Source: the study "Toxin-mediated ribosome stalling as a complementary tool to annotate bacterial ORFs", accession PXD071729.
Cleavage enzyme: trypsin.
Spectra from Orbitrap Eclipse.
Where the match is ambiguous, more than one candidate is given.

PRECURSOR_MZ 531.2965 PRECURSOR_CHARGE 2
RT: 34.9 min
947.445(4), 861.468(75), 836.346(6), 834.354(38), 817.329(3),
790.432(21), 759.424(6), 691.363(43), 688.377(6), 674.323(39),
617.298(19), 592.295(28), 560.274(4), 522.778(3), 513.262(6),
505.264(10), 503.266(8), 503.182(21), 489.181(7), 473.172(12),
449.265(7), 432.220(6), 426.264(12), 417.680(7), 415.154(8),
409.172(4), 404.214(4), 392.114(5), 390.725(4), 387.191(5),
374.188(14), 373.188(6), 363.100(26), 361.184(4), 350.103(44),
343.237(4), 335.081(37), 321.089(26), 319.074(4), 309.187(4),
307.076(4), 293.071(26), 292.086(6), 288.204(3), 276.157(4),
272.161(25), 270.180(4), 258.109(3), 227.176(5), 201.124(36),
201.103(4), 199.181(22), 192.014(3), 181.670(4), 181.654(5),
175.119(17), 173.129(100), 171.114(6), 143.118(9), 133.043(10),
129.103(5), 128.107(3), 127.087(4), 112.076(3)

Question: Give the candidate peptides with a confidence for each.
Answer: TVAVVSTQEK - 99%

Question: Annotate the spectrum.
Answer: 129.103 is y1-H2O, 143.118 is internal-VA-CO, 171.114 is internal-VA, 173.129 is a2, 201.124 is b2, 258.109 is internal-QE, 270.180 is internal-VAV, 272.161 is b3, 276.157 is y2, 387.191 is y3-NH3, 404.214 is y3, 505.264 is y4, 522.778 is p-NH3^2+, 592.295 is y5, 691.363 is y6, 790.432 is y7, 861.468 is y8

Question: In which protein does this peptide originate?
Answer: Probable NADPH quinone oxidoreductase FadB4 (NADPH:quinone reductase) (Zeta-crystallin) (fadB4, P95185), residues 166 to 175.